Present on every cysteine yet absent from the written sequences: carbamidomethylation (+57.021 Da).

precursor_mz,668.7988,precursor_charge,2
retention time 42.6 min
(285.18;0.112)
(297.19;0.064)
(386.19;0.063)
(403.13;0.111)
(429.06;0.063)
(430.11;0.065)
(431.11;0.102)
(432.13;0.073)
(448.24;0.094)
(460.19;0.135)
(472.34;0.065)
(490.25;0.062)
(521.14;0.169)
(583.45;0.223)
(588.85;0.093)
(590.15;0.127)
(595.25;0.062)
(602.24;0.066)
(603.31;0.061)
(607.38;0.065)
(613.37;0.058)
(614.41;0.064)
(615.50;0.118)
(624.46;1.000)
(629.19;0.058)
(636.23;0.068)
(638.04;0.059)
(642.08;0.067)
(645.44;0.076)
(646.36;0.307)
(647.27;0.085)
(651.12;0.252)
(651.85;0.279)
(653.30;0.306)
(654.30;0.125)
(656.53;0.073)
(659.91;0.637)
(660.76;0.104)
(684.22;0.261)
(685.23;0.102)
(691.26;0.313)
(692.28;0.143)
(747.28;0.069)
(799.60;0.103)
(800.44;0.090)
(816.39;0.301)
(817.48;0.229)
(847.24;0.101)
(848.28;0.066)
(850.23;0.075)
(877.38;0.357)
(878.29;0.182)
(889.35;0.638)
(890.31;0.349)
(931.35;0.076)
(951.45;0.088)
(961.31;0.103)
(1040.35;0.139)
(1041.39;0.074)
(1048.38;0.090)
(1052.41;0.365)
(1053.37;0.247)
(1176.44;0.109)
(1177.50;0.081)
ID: VYINYYDMNAA - 99%
Modifications: none | Formula: C61H85N13O19S | Precursor mass error: +1.9 ppm | Intensity explained: 25% | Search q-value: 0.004 | Source protein: Macrophage migration inhibitory factor (MIF, P14174) | Species: Homo sapiens | Peptide ends: one end was not made by the enzyme | Residues the ladder does not order: V1-I3, M8-N9
What each peak is: 521.14 [y5], 684.22 [y6], 847.24 [y7], 961.31 [y8], 490.25 [b4], 653.30 [b5], 816.39 [b6], 931.35 [b7], 1176.44 [b9], 472.34 [b4-H2O], 636.23 [b5-NH3], 659.91 [p-H2O++], 654.30 [b5 13C], 685.23 [y6 13C], 848.28 [y7 13C], 1177.50 [b9 13C]

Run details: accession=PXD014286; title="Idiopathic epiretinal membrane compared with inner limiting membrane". The sample was sourced from Homo sapiens. Sample details: material: epiretinal membrane; clinical group: idiopathic epiretinal membrane. Enzyme: trypsin. Setup: Orbitrap Fusion, CID. Fragment m/z values are accurate only to about 0.5.